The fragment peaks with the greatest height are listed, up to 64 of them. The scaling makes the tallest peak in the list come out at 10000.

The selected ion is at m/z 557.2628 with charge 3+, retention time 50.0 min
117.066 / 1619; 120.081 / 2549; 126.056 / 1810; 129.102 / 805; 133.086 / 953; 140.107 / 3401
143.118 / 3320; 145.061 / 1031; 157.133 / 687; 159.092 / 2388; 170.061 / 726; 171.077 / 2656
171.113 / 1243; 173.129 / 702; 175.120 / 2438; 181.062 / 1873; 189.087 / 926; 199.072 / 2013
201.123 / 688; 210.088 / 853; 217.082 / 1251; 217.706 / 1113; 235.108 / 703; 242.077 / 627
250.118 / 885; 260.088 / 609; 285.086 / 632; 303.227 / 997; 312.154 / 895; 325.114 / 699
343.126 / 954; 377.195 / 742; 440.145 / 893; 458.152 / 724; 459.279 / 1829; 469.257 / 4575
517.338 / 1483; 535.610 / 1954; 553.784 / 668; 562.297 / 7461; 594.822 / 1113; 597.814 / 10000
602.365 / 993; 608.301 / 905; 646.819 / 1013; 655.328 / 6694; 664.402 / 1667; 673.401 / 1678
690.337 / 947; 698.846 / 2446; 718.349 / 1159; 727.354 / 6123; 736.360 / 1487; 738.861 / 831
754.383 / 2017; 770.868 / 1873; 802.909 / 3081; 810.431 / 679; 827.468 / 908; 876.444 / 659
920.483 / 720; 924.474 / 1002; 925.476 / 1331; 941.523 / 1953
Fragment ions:
- 175.12: y1
- 377.20: y5(2+)
- 469.26: y6(2+)
- 562.30: y7(2+)
- 597.81: y8(2+)
- 655.33: y9(2+)
- 698.85: y10(2+)
- 727.35: y11(2+)
- 770.87: y12(2+)
- 217.08: b2
- 608.30: y4-NH3
- 736.36: y5-NH3
- 920.48: y6-NH3
- 553.78: y7-NH3(2+)
- 646.82: y9-NH3(2+)
- 690.34: y10-NH3(2+)
- 718.35: y11-H2O(2+)
- 199.07: b2-H2O
- 343.13: b4-H2O
- 458.15: b5-H2O
- 189.09: a2
- 117.07: internal SG-CO
- 145.06: internal SG
- 242.08: internal GSD-H2O
- 260.09: internal GSD
- 159.09: imm. W
Proposed sequence: ESGSDAWK(+56.03)QYMRR [0.90]
Modified residues: propionylation on K8; Precursor error: -0.8 ppm; Matched intensity: 54%; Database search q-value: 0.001; Protein: Alpha-aminoadipic semialdehyde dehydrogenase (ALDH7A1, P49419); Residues: 507-519; Observed mass: 1668.767 Da; Order taken from the database: Q9-R12

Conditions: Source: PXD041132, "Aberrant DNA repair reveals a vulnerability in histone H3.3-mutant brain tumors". Source organism: Homo sapiens. Conditions of this sample: strain: U2OS; material: cells (histone gel bands from total extract). Enzymatic digestion was performed using trypsin. MS2 spectra: HCD, acquired on Q Exactive HF.